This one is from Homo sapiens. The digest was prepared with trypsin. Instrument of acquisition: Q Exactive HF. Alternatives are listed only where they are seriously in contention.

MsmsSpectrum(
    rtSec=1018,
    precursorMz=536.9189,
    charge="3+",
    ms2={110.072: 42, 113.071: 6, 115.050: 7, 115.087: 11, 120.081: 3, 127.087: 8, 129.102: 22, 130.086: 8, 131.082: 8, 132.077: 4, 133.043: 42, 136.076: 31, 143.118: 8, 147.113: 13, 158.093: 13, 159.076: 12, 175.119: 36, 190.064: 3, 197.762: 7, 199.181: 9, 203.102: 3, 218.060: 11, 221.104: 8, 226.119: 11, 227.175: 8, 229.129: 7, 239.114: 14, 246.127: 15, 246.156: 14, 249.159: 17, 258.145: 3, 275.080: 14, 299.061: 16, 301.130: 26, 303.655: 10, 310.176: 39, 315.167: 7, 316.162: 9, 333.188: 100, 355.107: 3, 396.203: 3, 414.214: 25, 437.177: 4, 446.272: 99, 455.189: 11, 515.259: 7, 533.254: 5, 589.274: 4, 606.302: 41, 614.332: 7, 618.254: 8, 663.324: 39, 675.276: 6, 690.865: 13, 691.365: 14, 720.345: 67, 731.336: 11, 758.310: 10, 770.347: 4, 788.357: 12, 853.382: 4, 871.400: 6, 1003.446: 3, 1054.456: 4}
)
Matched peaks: 175.119: y1, 246.156: y2, 333.188: y3, 446.272: y4, 606.302: y5, 303.655: y5(2+), 663.324: y6, 720.345: y7, 414.214: b3, 515.259: b4, 731.336: b6, 788.357: b7, 1003.446: b10, 158.093: y1-NH3, 229.129: y2-NH3, 316.162: y3-NH3, 589.274: y5-NH3, 396.203: b3-H2O, 770.347: b7-H2O, 871.400: b8-H2O, 249.159: a2, 115.050: int. GG, 131.082: int. GT-CO, 159.076: int. GT, 190.064: int. GC[Carbamidomethyl]-CO, 203.102: int. TT, 218.060: int. GC[Carbamidomethyl], 221.104: int. HT-H2O, 239.114: int. HT, 275.080: int. GGC[Carbamidomethyl], 301.130: int. YH, 455.189: int. HTTD, 110.072: imm(H), 133.043: imm(C(cam)), 136.076: imm(Y)
Rank 1: IYHTTDGTGGC[Carbamidomethyl]ISAR
Match confidence: near certain, 99%
Formula: C66H105N21O24S | Theoretical neutral mass: 1607.7362 Da | Precursor error: -0.8 ppm | Bonds covered: 11 of 14 | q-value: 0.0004 | Taxon: Homo sapiens | Termini: one end was not made by the enzyme